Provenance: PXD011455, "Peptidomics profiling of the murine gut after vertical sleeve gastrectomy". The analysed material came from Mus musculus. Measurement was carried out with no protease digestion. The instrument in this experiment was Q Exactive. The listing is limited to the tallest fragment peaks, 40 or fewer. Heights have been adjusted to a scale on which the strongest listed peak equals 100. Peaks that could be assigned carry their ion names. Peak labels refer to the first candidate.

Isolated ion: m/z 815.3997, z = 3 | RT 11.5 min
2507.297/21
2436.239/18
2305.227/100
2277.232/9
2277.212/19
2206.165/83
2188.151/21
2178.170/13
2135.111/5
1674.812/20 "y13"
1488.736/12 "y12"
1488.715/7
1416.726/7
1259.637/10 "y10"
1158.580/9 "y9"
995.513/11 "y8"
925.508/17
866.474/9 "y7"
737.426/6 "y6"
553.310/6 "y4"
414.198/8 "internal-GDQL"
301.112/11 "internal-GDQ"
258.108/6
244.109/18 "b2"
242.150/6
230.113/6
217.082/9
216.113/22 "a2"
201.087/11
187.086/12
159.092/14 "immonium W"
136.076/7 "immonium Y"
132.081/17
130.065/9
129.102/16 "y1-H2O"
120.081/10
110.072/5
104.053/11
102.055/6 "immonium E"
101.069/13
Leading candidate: GWGDQLIWTQTYEEALYRSK
Match confidence: 0.90
Other possibilities: none
PTMs: none; Molecular formula: C112H162N28O34; Calculated monoisotopic mass: 2443.1808 Da; Matched intensity: 30%; Bond coverage: 9 of 19; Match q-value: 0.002; From protein: Anterior gradient protein 2 homolog (Agr2, O88312); Residues: 47-66; Neutral mass: 2443.177 Da; Order taken from the database: G1-W2, G3-I7, T9-Q10, A15-L16, Y17-K20